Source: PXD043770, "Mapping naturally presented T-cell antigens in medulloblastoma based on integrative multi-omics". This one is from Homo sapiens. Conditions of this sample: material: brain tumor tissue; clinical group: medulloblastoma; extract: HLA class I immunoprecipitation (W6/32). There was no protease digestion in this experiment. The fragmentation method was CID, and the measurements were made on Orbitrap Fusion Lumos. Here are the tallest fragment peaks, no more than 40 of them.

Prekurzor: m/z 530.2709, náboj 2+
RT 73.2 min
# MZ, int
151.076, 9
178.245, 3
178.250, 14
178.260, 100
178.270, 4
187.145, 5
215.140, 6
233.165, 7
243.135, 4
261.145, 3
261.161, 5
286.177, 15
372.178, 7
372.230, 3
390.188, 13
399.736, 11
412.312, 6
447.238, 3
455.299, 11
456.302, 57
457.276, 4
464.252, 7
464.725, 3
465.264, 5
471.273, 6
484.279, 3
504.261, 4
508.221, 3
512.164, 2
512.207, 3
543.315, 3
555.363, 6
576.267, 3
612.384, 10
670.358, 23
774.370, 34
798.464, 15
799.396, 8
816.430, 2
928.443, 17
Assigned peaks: 261.145 [y2]; 390.188 [y3]; 576.267 [y4]; 774.370 [y6]; 215.140 [b2]; 286.177 [b3]; 484.279 [b5]; 670.358 [b6]; 799.396 [b7]; 928.443 [b8]; 243.135 [y2-18]; 372.178 [y3-18]; 187.145 [a2]
Possible identities:
* TLAPTWEEL (almost certain, 99%)
PTMs: none | Monoisotopic mass: 1058.5284 Da | Explained intensity: 32% | Backbone bonds with an ion: 6 of 8 | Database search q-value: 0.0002 | Residues whose order the peaks leave open: T1-L2, P4-T5